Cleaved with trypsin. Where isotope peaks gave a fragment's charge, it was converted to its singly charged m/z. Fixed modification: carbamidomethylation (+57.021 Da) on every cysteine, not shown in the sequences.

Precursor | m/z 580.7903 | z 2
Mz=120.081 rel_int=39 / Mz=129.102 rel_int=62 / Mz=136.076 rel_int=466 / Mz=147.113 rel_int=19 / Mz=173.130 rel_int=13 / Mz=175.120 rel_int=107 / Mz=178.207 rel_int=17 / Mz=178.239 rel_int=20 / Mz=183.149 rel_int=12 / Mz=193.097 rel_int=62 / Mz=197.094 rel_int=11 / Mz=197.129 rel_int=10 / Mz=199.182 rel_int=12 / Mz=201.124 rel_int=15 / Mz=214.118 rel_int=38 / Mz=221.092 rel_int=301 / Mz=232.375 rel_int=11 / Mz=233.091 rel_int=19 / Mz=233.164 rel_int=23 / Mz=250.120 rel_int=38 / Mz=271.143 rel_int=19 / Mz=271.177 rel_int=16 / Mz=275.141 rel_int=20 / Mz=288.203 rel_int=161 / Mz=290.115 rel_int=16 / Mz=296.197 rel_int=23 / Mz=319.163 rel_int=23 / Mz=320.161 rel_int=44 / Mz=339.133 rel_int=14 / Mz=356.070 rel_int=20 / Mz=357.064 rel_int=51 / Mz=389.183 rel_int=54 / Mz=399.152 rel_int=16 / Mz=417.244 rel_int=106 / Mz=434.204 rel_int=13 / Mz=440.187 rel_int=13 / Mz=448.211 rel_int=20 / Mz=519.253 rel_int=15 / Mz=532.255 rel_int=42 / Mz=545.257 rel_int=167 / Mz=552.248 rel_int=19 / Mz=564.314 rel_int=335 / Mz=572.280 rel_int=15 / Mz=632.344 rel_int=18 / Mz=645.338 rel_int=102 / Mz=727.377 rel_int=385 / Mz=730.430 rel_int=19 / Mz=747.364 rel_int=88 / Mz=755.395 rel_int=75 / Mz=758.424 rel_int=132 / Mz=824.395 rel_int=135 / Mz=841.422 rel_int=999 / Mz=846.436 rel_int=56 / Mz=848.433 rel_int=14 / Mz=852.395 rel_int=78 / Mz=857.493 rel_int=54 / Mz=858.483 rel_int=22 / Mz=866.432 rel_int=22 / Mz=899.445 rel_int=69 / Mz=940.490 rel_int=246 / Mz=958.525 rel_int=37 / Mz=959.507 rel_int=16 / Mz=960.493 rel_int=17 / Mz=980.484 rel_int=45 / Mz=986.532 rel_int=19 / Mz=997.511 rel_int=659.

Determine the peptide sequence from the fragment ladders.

The precursor m/z of 580.7903 at charge 2+ translates to a neutral mass of 1159.566 Da.

y series, read from the C-terminus, starting from water plus a proton (19.018):
y1 175.120: +156.102 = R
y2 288.203: +113.083 = L/I
y3 417.244: +129.041 = E
y4 564.314: +147.070 = F
y5 727.377: +163.063 = Y
y6 841.422: +114.045 = N
y7 940.490: +99.068 = V
y8 997.511: +57.021 = G
Remainder from the last y ion to MH+: 163.06 = Y

Take a proton (1.007) as the start and read the b series from the N-terminus:
b2 221.092: +220.085 = a gap that could be G + Y
b3 320.161: +99.069 = V
b4 434.204: +114.043 = N

The matched sequence, YGVNYFEIR, has a theoretical mass of 1159.566 Da. These steps cannot tell L from I.

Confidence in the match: firm
Ions assigned:
* 175.120 = y1
* 288.203 = y2
* 417.244 = y3
* 564.314 = y4
* 727.377 = y5
* 841.422 = y6
* 940.490 = y7
* 997.511 = y8
* 221.092 = b2
* 320.161 = b3
* 434.204 = b4
* 271.177 = y2-NH3
* 824.395 = y6-NH3
* 980.484 = y8-NH3
* 193.097 = a2
* 572.280 = prec-NH3^2
* 214.118 = internal VN
* 120.081 = Imm-F
* 136.076 = Imm-Y